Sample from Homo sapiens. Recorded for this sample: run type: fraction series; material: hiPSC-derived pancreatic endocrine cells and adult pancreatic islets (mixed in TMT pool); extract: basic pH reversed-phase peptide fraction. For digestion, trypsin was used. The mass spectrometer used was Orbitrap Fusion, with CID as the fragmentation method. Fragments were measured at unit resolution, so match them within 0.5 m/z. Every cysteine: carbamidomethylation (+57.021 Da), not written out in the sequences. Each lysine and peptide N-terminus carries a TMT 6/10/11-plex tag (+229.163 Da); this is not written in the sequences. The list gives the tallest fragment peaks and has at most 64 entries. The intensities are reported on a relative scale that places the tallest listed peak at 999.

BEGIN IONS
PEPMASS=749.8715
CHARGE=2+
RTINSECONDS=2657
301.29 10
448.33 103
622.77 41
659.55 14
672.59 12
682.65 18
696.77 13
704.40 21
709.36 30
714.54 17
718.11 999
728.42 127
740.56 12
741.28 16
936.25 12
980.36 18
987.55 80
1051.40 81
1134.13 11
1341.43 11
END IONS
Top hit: AAM(+15.99)GNFVDLCR 90%
Mods: oxidation on M3
Theoretical neutral mass: 1497.7271 Da
Explained intensity: 11%
Backbone bonds with an ion: 1 of 10
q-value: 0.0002
Observed mass: 1497.728 Da
Peak assignments: y3 448.33 | b8 1051.40